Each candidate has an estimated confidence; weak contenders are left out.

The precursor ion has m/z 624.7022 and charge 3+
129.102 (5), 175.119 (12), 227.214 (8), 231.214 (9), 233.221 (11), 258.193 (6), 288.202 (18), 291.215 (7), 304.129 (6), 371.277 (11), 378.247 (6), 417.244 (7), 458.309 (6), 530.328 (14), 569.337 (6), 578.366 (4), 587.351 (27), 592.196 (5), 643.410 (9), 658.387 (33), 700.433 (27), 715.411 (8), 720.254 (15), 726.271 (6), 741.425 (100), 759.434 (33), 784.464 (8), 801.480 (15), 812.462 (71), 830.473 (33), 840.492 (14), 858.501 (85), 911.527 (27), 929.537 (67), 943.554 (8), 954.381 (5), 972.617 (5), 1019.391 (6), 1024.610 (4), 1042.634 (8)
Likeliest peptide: [iTRAQ4plex]-LISEATAIAGTGLIELR, 0.99
Chemical formula: C80[13C]3H146N21[15N]O26; Calculated mass: 1871.0850 Da; Share of listed intensity explained: 84%; Bonds covered: 16 of 16; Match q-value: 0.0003; Precursor neutral mass: 1871.085 Da; Residues the ladder does not order: none
Marked peaks: 175.119 y1; 258.193 b1; 288.202 y2; 371.277 b2; 417.244 y3; 458.309 b3; 530.328 y4; 569.337 b4-H2O; 587.351 b4; 643.410 y5; 658.387 b5; 700.433 y6; 741.425 b6-H2O; 759.434 b6; 801.480 y7; 812.462 b7-H2O; 830.473 b7; 840.492 y8-H2O; 858.501 y8; 911.527 y9-H2O; 929.537 y9; 943.554 b8; 1024.610 y10-H2O

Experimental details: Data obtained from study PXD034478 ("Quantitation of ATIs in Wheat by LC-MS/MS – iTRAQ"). Species listed for the study: Triticum aestivum and Triticum turgidum subsp. durum. Sample conditions: material: wholemeal flour (grain); extract: total extractable protein (50% 1-propanol, Tris-HCl, DTT), tryptic peptides; itraq mix: control cultivar (114, 116) and ATI-silenced line (115, 117). The peptides come from proteins digested with trypsin. These spectra were measured on Q Exactive HF.